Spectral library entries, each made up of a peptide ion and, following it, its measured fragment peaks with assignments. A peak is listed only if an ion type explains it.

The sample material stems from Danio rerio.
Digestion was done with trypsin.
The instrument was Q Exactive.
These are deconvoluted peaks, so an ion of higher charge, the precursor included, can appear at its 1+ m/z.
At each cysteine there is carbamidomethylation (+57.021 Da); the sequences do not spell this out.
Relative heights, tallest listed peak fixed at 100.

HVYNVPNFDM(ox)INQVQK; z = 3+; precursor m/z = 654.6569
(101.071 8%) <imm(Q)>
(110.072 44%) <imm(H)>
(120.081 58%) <imm(F)>
(129.102 18%) <y1-18>
(130.086 17%) <y1-17>
(136.076 36%) <imm(Y)>
(147.113 28%) <y1>
(209.140 27%) <a2>
(212.103 26%) <int PN>
(228.134 11%) <int IN>
(237.135 39%) <b2>
(257.161 9%) <y2-18>
(258.144 15%) <y2-17>
(275.171 14%) <y2>
(374.239 8%) <y3>
(382.187 10%) <b3-18>
(474.197 15%) <int PNFD>
(514.241 36%) <b4>
(585.316 21%) <a5>
(596.278 8%) <b5-17>
(613.308 100%) <b5>
(616.341 24%) <y5>
(729.424 15%) <y6>
(824.404 20%) <b7>
(876.459 8%) <y7>
(991.489 11%) <y8>
(1349.652 11%) <y11>
Probability correct: 0.99

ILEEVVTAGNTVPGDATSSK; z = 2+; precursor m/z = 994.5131
(129.102 3%) <y1-18>
(147.113 3%) <y1>
(199.181 7%) <a2>
(201.124 4%) <int VT>
(227.175 9%) <b2>
(234.144 3%) <y2>
(243.134 6%) <int LE>
(259.092 7%) <int EE>
(270.108 3%) <int PGD>
(321.176 3%) <y3>
(356.219 5%) <b3>
(358.161 6%) <int EEV>
(372.178 9%) <int LEE>
(422.223 4%) <y4>
(471.244 13%) <int LEEV>
(485.258 10%) <b4>
(493.265 7%) <y5>
(556.335 4%) <a5>
(584.329 10%) <b5>
(683.394 3%) <b6>
(744.350 6%) <y8-18>
(762.361 100%) <y8>
(861.425 7%) <y9>
(962.471 5%) <y10>
(1076.513 3%) <y11>
(1133.538 24%) <y12>
(1204.586 7%) <y13>
(1305.621 16%) <y14>
(1404.694 9%) <y15>
Probability correct: 0.99